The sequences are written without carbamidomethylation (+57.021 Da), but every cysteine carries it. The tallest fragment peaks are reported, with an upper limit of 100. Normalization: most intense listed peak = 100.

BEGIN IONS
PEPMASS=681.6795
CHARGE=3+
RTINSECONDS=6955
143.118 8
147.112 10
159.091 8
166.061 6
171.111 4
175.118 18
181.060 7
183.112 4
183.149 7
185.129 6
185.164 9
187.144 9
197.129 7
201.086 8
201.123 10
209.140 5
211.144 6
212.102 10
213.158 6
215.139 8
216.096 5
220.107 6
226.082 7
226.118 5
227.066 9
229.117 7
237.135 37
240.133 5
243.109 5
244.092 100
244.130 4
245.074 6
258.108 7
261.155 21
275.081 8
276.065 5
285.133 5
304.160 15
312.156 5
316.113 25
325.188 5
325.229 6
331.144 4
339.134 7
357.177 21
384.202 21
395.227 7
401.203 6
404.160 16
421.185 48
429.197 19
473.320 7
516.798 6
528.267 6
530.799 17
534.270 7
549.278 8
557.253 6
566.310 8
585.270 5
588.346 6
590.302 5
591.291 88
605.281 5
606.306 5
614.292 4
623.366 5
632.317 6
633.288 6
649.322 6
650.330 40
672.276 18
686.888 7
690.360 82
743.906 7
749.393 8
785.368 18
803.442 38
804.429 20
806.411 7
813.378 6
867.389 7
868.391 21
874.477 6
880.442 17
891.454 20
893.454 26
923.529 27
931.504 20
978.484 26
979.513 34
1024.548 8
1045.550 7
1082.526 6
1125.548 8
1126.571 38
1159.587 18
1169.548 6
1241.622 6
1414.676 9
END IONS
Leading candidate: DQIAEDLVNNGAIVGICNK, 0.99
Molecular formula: C85H143N25O31S
Precursor error: +3.1 ppm
Backbone bonds with an ion: 16 of 18
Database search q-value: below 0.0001
Source protein: ILK (MEDL_63016, A0A8S3V1Y2)
Organism: Mytilus edulis
Fragment annotation: 147.112 (y1) | 261.155 (y2) | 421.185 (y3) | 534.270 (y4) | 591.291 (y5) | 690.360 (y6) | 803.442 (y7) | 874.477 (y8) | 931.504 (y9) | 1045.550 (y10) | 1159.587 (y11) | 244.092 (b2) | 357.177 (b3) | 557.253 (b5) | 672.276 (b6) | 785.368 (b7) | 1169.548 (b11) | 244.130 (y2-NH3) | 404.160 (y3-NH3) | 1241.622 (y12-NH3) | 891.454 (y17-H2O 2+) | 226.082 (b2-H2O) | 227.066 (b2-NH3) | 216.096 (a2) | 143.118 (internal GI-CO) | 171.111 (internal GI) | 185.129 (internal IA) | 185.164 (internal LV-CO) | 201.086 (internal AE) | 201.123 (internal DL-CO) | 213.158 (internal LV) | 229.117 (internal DL) | 243.109 (internal NGA) | 275.081 (internal CN) | 316.113 (internal AED) | 331.144 (internal GIC) | 429.197 (internal IAED)

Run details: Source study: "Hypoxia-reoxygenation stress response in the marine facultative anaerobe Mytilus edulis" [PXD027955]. The sample analysed here came from Mytilus edulis. Sample details: material: digestive gland mitochondria; extract: phosphoprotein enrichment; treatment: normoxic control. Proteolysis was carried out with trypsin. Tandem mass spectra were obtained on Q Exactive.